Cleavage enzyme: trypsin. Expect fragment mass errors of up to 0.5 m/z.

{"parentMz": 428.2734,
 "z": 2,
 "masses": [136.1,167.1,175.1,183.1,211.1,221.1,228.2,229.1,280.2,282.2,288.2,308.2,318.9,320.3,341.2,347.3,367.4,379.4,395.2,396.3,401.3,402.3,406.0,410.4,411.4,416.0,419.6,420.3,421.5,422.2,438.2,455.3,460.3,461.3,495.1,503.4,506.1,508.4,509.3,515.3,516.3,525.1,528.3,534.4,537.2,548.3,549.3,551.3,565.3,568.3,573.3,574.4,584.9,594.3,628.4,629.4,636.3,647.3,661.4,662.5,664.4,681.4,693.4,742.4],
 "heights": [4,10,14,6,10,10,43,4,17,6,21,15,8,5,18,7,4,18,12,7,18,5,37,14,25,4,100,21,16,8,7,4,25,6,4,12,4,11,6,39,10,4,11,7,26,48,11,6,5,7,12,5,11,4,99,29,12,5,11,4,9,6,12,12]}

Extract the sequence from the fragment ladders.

The neutral mass calculated from the precursor m/z 428.2734 and charge 2+ is 854.532 Da.

Take water plus a proton (19.018) as the start and read the y series from the C-terminus:
y1 175.1: +156.1 = R
y2 288.2: +113.1 = L/I
y3 401.3: +113.1 = L/I
y4 515.3: +114.0 = N
y5 628.4: +113.1 = L/I
y6 742.4: +114.0 = N
The gap from the last y ion to the whole peptide (MH+) is 113.1, which corresponds to L/I

Series: b; read from: N-terminus; start: a proton (1.007):
b2 228.2: +227.2 = a gap that may be A + R, or K/Q + V, or L/I + N (this step gives no order)
b3 341.2: +113.0 = L/I
b4 455.3: +114.1 = N
b5 568.3: +113.0 = L/I
b6 681.4: +113.1 = L/I
The last b ion falls 156.1 short of MH+ minus water, which corresponds to R

The matched peptide reads LNLNLLR and has a calculated mass of 854.534 Da. Caveat: nothing in these steps tells L from I.

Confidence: 99%
Ion assignments: 419.6: p-H2O^2, 628.4: y5, 228.2: b2, 515.3: y4, 629.4: y5+i, 288.2: y2, 401.3: y3, 341.2: b3, 175.1: y1, 742.4: y6, 211.1: b2-NH3, 516.3: y4+i, 664.4: b6-NH3, 438.2: b4-NH3, 568.3: b5, 551.3: b5-NH3, 681.4: b6, 402.3: y3+i, 455.3: b4